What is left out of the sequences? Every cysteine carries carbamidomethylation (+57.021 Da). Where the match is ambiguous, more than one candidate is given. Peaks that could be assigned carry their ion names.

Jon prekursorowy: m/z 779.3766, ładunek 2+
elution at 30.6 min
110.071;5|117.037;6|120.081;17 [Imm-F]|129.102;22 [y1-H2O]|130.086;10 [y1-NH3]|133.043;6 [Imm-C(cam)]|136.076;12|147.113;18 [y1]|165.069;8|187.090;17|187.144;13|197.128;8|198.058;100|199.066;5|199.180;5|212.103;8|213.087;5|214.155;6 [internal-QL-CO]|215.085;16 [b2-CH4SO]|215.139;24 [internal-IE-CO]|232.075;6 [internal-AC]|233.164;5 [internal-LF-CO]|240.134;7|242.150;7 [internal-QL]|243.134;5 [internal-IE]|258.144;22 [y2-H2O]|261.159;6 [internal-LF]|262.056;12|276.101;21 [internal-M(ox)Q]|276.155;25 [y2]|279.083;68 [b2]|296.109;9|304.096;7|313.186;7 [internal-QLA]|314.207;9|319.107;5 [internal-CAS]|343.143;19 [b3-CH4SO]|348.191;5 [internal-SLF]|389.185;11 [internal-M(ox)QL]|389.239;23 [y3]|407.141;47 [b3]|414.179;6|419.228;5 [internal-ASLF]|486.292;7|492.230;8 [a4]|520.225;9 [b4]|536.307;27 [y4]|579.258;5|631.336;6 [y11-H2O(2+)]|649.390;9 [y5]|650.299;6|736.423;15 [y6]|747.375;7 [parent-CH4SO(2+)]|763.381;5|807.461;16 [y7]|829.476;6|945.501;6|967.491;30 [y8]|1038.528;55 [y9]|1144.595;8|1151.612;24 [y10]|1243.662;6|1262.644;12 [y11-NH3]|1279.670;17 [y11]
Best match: MM(ox)QLACASLFIEK - 80% or M(ox)MQLACASLFIEK - 20%
These differ only in where the modification sits.
From protein: Corrinoid/iron-sulfur protein large subunit (acsC, F4LVQ0) | Position in protein: 277-289 | Organism: Tepidanaerobacter acetatoxydans | Measured neutral mass: 1556.739 Da

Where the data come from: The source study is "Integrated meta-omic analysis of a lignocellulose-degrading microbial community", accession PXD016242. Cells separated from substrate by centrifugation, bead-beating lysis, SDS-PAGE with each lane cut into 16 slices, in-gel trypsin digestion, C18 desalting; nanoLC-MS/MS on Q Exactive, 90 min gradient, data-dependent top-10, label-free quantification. Experimental condition: organism: SEM1b microbial consortium (Ruminiclostridium thermocellum, Coprothermobacter proteolyticus, Methanothermobacter thermautotrophicus and others); material: cells from culture; medium: spruce cellulose medium; time: 13 h. enzyme=trypsin. Fragment spectra were generated by HCD and measured on Q Exactive.